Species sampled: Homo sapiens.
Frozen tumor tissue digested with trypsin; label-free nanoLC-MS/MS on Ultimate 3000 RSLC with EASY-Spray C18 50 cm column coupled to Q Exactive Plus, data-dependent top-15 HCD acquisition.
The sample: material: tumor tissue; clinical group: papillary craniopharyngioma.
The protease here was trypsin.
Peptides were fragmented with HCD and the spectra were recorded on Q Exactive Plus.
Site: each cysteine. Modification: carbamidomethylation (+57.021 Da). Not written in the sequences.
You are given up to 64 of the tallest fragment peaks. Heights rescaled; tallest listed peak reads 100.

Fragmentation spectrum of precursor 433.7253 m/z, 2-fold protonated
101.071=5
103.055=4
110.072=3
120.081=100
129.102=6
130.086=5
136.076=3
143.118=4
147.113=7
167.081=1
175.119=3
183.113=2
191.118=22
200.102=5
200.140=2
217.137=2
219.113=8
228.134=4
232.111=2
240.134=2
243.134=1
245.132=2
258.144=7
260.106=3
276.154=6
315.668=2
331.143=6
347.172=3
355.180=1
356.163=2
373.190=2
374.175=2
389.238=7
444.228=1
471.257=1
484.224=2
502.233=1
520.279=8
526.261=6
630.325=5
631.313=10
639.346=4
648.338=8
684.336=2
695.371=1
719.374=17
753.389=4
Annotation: 147.113: y1 +K, 276.154: y2 +E, 389.238: y3 +L, 520.279: y4 +M, 648.338: y5 +Q, 719.374: y6 +A, 219.113: b2 +FA, 347.172: b3 +Q, 129.102: y1-H2O, 130.086: y1-NH3, 258.144: y2-H2O, 630.325: y5-H2O, 631.313: y5-NH3, 315.668: y5-H2O++, 191.118: a2, 200.102: internal-AQ, 217.137: internal-ML-CO, 232.111: internal-QM-CO, 243.134: internal-LE, 245.132: internal-ML, 260.106: internal-QM, 331.143: internal-AQM, 356.163: internal-MLE-H2O, 373.190: internal-QML, 374.175: internal-MLE, 444.228: internal-AQML, 502.233: internal-QMLE, 101.071: imm Q, 120.081: imm F
Likeliest peptide: FAQMLEK - secure, 99%
Monoisotopic mass: 865.4368 Da | Share of listed intensity explained: 84% | Protein match: Isocitrate dehydrogenase [NADP], mitochondrial (IDH2, P48735) | Position in protein: 394-400 | Residues the ladder does not order: none